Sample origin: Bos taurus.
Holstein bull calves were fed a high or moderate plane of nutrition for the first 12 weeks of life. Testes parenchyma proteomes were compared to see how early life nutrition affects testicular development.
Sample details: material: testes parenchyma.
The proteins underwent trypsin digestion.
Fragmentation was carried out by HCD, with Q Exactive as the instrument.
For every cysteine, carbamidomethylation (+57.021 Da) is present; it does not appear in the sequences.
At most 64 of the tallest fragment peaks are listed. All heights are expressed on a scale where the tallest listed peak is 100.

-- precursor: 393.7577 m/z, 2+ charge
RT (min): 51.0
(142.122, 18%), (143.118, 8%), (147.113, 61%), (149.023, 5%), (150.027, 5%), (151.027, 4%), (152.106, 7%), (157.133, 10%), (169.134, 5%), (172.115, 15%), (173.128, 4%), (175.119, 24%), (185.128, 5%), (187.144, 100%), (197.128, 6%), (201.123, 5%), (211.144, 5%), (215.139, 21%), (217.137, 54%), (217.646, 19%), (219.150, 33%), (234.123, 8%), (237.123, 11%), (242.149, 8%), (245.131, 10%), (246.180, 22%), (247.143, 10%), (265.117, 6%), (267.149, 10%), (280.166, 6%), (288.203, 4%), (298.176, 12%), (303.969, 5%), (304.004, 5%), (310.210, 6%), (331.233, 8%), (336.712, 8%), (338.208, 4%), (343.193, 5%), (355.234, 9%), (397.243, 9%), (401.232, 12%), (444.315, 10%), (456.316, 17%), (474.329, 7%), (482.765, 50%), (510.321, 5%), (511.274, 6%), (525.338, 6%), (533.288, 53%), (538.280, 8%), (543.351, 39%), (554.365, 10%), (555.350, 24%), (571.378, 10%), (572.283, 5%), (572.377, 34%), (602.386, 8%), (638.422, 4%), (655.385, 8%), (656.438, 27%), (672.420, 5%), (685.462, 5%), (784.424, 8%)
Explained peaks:
147.113 y(1)
187.144 a(2)
197.128 b(2)-H2O
201.123 y(2)-NH3
215.139 b(2)
331.233 y(3)
343.193 b(3)
355.234 int(LQL)
444.315 y(4)
555.350 y(5)-NH3
572.377 y(5)
685.462 y(6)
Matches:
1. TLQLLAK	0.98
Modified residues: none
Chemical formula: C36H67N9O10
Monoisotopic mass: 785.5011 Da
Source protein: TRAF3 interacting protein 3 (TRAF3IP3, F6RMH4)
Residues: 588-594
Species: Bos taurus
Observed mass: 785.501 Da
Residues the ladder does not order: L5-A6